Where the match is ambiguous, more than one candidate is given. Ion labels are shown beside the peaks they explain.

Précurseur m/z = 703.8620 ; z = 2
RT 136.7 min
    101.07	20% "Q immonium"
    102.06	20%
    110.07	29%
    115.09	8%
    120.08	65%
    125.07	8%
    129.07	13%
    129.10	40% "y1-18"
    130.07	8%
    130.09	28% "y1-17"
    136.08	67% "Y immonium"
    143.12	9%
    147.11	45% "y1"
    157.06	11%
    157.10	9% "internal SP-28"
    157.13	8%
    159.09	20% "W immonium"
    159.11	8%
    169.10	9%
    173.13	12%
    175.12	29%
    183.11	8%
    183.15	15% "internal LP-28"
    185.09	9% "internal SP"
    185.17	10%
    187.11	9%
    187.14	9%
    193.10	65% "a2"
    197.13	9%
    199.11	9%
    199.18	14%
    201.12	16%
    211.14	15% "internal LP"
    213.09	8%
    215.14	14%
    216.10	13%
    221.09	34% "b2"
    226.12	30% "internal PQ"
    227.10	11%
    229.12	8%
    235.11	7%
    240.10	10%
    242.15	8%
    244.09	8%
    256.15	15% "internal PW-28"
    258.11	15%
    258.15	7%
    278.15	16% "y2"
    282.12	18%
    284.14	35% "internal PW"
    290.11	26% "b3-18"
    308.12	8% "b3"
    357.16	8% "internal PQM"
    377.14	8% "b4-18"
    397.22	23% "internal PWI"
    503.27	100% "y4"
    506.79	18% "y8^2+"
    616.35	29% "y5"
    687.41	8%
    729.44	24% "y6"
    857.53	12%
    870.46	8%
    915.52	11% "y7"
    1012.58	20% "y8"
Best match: GYSSPWILPQMK (almost certain, 99%)
Molecular formula: C66H99N15O17S
Calculated monoisotopic mass: 1405.7064 Da
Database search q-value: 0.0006
Stretches of unproven order: G1-Y2, P9-Q10

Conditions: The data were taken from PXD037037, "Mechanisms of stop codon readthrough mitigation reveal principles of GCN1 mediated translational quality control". The study's record names Caenorhabditis elegans and Homo sapiens. Digestion protease: trypsin. Instrument: Q Exactive HF (fragmentation by HCD).